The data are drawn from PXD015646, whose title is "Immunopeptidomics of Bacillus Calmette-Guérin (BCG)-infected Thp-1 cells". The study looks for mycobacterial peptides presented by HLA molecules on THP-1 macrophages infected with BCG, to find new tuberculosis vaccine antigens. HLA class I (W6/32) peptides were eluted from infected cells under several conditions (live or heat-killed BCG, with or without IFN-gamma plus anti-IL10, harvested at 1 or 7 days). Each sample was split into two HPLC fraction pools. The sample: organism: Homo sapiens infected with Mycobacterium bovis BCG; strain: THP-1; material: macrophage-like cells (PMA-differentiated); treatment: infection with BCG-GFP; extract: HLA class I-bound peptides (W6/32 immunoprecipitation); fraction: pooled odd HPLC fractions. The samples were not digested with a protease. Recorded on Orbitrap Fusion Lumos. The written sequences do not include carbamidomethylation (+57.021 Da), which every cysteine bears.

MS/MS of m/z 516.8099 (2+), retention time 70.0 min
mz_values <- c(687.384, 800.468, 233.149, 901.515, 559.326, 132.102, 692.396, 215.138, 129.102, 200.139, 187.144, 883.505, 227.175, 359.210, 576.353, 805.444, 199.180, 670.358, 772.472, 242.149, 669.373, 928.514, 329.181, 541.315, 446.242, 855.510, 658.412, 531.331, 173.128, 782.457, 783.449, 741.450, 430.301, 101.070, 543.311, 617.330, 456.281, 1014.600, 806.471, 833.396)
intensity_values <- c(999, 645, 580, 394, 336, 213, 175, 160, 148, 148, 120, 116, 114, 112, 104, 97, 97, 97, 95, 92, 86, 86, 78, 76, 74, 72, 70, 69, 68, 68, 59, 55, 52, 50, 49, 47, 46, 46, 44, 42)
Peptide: KMVSIQITL
Est. probability: 99%
Matched intensity: 73% | Protein: AP-3 complex subunit beta-1 (AP3B1, O00203) | Position in protein: 898-906 | Observed mass: 1031.605 Da
Peak assignments: y1+ 132.102, y2+ 233.149, b3+ 359.210, b4+ 446.242, b5+ 559.326, b6+ 687.384, b7+ 800.468, b8+ 901.515, y2-H2O+ 215.138, y4-H2O+ 456.281, b5-H2O+ 541.315, b6-H2O+ 669.373, b6-NH3+ 670.358, b7-H2O+ 782.457, b7-NH3+ 783.449, b8-H2O+ 883.505, a5+ 531.331, a7+ 772.472, internal IQ 242.149, internal SIQ 329.181, imm Q 101.070